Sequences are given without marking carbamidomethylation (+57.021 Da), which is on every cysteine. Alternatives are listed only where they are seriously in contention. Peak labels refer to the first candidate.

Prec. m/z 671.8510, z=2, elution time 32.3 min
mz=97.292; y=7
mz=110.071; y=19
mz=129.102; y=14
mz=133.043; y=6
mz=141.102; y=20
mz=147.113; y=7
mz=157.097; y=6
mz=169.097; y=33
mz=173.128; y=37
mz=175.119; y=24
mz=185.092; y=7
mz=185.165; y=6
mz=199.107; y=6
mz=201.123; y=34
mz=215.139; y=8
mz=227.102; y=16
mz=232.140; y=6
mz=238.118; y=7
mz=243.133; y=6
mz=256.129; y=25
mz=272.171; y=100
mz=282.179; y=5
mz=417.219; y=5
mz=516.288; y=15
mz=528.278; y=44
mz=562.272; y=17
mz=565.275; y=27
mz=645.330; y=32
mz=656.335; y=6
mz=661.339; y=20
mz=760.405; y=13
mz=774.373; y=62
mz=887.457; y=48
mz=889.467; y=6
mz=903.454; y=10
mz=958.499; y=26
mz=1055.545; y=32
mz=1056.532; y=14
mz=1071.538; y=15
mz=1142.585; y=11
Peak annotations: 175.119 -> y(1); 417.219 -> y(3); 516.288 -> y(4); 645.330 -> y(5); 774.373 -> y(6); 887.457 -> y(7); 958.499 -> y(8); 1055.545 -> y(9); 528.278 -> y(9)++; 1142.585 -> y(10); 201.123 -> b(2); 173.128 -> a(2); 141.102 -> internal PA-CO; 157.097 -> internal SP-CO; 169.097 -> internal PA; 185.092 -> internal SP; 215.139 -> internal IE-CO; 238.118 -> internal SPA-H2O; 243.133 -> internal IE; 256.129 -> internal SPA; 282.179 -> internal PAI
Rank 1: SLSPAIEEVNQR (0.99)
Formula: C56H95N17O21; Calculated mass: 1341.6888 Da; Explained intensity: 61%; Bonds covered: 9 of 11; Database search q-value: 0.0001; Protein match: Transmembrane protein (TGGT1_216770, S7ULY9); Position in protein: 59-70; Taxon: Toxoplasma gondii

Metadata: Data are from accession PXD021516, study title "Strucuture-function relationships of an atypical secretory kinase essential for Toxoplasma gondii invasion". Organism of origin: Toxoplasma gondii GT1. Protease used: trypsin. Instrument of acquisition: Q Exactive Plus.